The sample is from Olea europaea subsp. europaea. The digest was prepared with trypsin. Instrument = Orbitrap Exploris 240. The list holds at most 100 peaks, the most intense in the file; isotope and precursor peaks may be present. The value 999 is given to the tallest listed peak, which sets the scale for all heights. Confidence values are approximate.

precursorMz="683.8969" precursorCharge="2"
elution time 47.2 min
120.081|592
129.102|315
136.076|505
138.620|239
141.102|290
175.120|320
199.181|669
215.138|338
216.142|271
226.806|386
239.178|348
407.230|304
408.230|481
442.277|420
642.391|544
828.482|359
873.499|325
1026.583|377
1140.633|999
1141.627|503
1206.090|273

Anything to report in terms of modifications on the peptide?
None to report.

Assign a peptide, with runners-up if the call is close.
LLGGPTWTVPLGR (99%)

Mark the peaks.
175.120 = y1; 442.277 = y4; 642.391 = y6; 828.482 = y7; 1026.583 = y9; 1140.633 = y11; 199.181 = a2; 1141.627 = y11 iso1

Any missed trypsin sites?
There are none.

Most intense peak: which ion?
Peak m/z 1140.633 -> y11: the last 11 residues (GGPTWTVPLGR), charge 1+.

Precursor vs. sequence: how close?
Calculated m/z 683.8957 implies an error of +1.7 ppm.